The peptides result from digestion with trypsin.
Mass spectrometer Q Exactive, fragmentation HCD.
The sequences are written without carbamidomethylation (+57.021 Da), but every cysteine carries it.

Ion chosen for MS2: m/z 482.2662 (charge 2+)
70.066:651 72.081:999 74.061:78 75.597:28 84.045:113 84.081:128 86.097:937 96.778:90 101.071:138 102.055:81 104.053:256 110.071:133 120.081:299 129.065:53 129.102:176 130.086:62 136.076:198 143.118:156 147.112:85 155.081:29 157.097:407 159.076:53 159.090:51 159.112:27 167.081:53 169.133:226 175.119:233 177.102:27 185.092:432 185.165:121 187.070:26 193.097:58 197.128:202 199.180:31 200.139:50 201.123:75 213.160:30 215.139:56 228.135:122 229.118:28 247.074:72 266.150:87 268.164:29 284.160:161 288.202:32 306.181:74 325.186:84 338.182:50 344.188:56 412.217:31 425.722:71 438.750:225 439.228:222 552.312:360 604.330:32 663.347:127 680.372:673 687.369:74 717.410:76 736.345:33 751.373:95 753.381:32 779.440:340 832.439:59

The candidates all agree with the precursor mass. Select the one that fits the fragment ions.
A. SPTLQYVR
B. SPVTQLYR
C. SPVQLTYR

Candidate C.

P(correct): 99%
Explained peaks:
m/z 175.119: y1
m/z 338.182: y2
m/z 439.228: y3
m/z 552.312: y4
m/z 680.372: y5
m/z 779.440: y6
m/z 438.750: y7^2
m/z 185.092: b2
m/z 284.160: b3
m/z 412.217: b4
m/z 663.347: y5-NH3
m/z 167.081: b2-H2O
m/z 266.150: b3-H2O
m/z 157.097: a2
m/z 169.133: int PV-CO
m/z 197.128: int PV
m/z 200.139: int VQ-CO
m/z 215.139: int LT
m/z 228.135: int VQ
m/z 325.186: int PVQ
m/z 70.066: imm P
m/z 72.081: imm V
m/z 74.061: imm T
m/z 84.045: imm Q-NH3
m/z 86.097: imm L/I
m/z 101.071: imm Q
m/z 136.076: imm Y